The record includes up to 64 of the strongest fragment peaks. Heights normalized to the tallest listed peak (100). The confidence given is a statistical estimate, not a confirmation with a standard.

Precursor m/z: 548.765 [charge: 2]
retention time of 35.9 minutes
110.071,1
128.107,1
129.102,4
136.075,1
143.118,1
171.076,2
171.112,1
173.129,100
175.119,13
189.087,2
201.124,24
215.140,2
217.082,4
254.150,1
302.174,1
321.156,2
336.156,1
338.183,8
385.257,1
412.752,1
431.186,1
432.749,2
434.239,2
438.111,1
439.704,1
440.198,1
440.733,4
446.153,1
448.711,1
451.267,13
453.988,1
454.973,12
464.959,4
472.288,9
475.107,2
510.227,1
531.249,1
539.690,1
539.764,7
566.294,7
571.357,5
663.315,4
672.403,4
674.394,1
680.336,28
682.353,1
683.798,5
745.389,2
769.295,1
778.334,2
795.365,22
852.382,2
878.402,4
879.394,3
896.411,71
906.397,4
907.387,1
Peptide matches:
1) SLTN[Deamidated]NDLYR, confident, 99%
Modifications: deamidation on N4; Formula: C46H73N13O18; Calculated monoisotopic mass: 1095.5197 Da; Intensity explained: 80%; Bonds covered: 7 of 8; Protein match: Zinc finger CCHC-type and RNA-binding motif-containing protein 1 (ZCRB1, Q8TBF4); Stretches of unproven order: S1-L2
Marked peaks: {"Imm-Y": 136.08, "a2": 173.13, "y1": 175.12, "internal-TN[Deamidated]-CO": 189.09, "b2": 201.12, "internal-LT": 215.14, "internal-TN[Deamidated]": 217.08, "b3": 302.17, "y2-NH3": 321.16, "y2": 338.18, "y3-NH3": 434.24, "y7-H2O++": 439.70, "y7-NH3++": 440.20, "internal-TN[Deamidated]ND": 446.15, "y7++": 448.71, "y3": 451.27, "precursor-H2O++": 539.76, "y4": 566.29, "y5-NH3": 663.32, "y5": 680.34, "y6-NH3": 778.33, "y6": 795.37, "y7-H2O": 878.40, "y7-NH3": 879.39, "y7": 896.41}

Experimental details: Sample: Homo sapiens. The spectra were recorded with HCD fragmentation.